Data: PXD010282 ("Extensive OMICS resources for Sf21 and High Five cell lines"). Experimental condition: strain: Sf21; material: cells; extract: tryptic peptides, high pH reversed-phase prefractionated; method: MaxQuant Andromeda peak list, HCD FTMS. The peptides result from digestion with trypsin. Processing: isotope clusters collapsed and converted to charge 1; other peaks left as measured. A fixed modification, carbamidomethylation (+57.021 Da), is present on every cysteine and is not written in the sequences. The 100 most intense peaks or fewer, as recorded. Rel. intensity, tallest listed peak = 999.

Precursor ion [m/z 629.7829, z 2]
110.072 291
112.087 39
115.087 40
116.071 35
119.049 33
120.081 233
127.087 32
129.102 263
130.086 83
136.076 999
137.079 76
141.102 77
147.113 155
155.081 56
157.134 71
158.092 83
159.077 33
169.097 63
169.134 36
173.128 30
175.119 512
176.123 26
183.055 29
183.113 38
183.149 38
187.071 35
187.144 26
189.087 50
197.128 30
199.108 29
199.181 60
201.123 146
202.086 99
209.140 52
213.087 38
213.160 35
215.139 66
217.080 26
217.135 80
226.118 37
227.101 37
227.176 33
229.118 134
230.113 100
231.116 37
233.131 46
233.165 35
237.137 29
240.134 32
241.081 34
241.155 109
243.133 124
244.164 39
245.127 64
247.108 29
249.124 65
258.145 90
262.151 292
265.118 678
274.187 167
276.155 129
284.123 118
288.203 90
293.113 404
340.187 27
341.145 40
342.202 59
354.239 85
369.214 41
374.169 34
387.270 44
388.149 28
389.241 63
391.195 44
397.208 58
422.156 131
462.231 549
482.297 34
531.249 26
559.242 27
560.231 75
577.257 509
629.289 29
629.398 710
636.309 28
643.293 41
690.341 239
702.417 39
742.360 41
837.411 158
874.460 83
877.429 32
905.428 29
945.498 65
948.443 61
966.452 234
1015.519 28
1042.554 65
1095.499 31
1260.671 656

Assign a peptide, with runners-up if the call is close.
YEEFLN(+0.98)AESR
Est. probability: 99%

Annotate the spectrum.
112.087: imm R-NH3, 120.081: imm F, 136.076: imm Y, 137.079: imm Y iso1, 158.092: y1-NH3, 159.077: int N(+0.98)A-CO, 175.119: y1, 176.123: y1 iso1, 187.071: int N(+0.98)A, 201.123: int LN(+0.98)-CO, 229.118: int LN(+0.98), 245.127: y2-NH3, 262.151: y2, 265.118: a2, 293.113: b2, 374.169: y3-NH3, 391.195: y3, 422.156: b3, 462.231: y4, 559.242: y5-H2O, 560.231: y5-NH3, 577.257: y5, 690.341: y6, 837.411: y7, 948.443: y8-H2O, 966.452: y8, 1095.499: y9